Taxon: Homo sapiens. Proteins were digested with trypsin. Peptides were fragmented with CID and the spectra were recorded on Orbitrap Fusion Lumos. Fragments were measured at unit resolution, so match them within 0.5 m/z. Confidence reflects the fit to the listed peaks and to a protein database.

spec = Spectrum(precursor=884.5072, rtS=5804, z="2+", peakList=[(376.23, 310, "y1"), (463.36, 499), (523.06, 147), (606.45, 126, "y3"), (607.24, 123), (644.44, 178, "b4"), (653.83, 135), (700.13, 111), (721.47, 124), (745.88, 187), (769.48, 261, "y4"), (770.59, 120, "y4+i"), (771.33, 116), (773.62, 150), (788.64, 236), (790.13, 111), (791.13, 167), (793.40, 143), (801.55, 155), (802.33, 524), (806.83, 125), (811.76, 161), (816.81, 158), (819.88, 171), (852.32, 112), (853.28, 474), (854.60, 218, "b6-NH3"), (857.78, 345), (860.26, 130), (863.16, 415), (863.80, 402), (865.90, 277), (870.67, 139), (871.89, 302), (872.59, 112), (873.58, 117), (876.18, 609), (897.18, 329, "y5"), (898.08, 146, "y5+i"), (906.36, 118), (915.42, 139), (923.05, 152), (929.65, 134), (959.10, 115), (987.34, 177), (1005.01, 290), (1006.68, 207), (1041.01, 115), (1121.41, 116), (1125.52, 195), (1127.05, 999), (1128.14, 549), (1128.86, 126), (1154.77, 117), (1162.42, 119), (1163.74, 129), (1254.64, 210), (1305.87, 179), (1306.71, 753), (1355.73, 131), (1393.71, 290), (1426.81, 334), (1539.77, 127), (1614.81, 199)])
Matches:
#1 [TMT6plex]-LATENLQYMVK[TMT6plex] (90%)
Calculated monoisotopic mass: 1767.0006 Da; Mass error: -0.4 ppm; Explained intensity: 11%; Bonds covered: 5 of 10; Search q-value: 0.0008; Protein: Protein MMS22-like (MMS22L, Q6ZRQ5); Location: 1132-1142; Precursor neutral mass: 1767.000 Da; Order taken from the database: L1-E4, N5-L6, M9-V10